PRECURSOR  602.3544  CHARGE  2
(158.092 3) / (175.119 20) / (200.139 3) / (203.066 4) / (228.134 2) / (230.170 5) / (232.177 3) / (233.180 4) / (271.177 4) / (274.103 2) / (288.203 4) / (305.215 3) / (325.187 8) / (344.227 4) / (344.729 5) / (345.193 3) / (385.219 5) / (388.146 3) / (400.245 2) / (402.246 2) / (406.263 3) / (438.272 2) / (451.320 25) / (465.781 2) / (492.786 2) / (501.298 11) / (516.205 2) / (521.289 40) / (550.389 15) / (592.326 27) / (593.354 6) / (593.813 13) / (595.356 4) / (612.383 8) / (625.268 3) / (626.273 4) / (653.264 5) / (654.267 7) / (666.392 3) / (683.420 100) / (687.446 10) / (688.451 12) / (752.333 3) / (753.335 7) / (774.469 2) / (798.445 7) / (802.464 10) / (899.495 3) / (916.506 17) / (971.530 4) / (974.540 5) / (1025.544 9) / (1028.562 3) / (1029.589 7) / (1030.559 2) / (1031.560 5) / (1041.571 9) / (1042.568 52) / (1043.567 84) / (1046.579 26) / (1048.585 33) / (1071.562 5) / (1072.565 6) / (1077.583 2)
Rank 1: (tmtpro)-TDAPLNIR - very strong, 99%
Formula: C46[13C]7H91N13[15N]2O16; Monoisotopic mass: 1202.6944 Da; Precursor error: -0.1 ppm; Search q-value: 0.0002; Source protein: Heat shock protein 75 kDa, mitochondrial (Trap1, Q9CQN1); Observed mass: 1202.694 Da
Ion assignments:
  683.420 y6
  521.289 b2
  592.326 b3
  175.119 y1
  916.506 b6
  802.464 b5
  612.383 y5
  325.187 PLN internal
  1029.589 b7
  798.445 y7
  593.354 parent-H2O^2
  385.219 y3-NH3
  595.356 y5-NH3
  271.177 y2-NH3
  288.203 y2
  158.092 y1-NH3
  305.215 tag ion
  406.263 b1
  666.392 y6-NH3
  402.246 y3
  774.469 a5
  438.272 PLNI internal

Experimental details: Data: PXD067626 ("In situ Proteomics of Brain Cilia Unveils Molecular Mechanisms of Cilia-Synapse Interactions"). Taxonomy: Mus musculus. Sample conditions: extract: streptavidin-enriched biotinylated proteins; fraction: fraction 5. The digesting enzyme was trypsin. Spectra were acquired by HCD fragmentation.